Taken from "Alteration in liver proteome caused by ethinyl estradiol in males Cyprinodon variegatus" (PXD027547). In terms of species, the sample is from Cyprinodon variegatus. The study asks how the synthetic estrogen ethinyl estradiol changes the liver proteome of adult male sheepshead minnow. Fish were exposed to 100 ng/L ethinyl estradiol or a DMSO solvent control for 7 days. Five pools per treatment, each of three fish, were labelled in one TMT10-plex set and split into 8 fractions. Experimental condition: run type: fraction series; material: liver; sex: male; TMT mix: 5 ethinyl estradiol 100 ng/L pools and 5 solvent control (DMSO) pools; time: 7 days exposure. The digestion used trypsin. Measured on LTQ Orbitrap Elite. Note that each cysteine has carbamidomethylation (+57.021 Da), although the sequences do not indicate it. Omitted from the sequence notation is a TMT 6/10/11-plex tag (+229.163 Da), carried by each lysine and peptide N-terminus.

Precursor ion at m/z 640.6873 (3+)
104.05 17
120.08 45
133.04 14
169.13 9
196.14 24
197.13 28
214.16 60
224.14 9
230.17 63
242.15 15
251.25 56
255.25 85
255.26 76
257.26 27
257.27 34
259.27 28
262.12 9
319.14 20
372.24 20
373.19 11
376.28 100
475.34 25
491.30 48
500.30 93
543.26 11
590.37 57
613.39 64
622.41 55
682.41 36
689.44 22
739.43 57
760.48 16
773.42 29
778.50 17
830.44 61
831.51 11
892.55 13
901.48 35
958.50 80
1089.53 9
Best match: AAQLCGAGMAAVVDK, tentative; or AAQICGAGMAAVVDK, speculative
Observed mass: 1919.040 Da
Fragment assignments (first sequence): imm(M) (104.05) | imm(C(cam)) (133.04) | int(QL-28) (214.16) | whole tag (230.17) | int(QL) (242.15) | b2 (372.24) | int(MAAV) (373.19) | y1 (376.28) | y2 (491.30) | b3 (500.30) | y3 (590.37) | b4 (613.39) | y4 (689.44) | y5 (760.48) | b5 (773.42) | b6 (830.44) | y6 (831.51) | b7 (901.48) | b8 (958.50) | b9 (1089.53)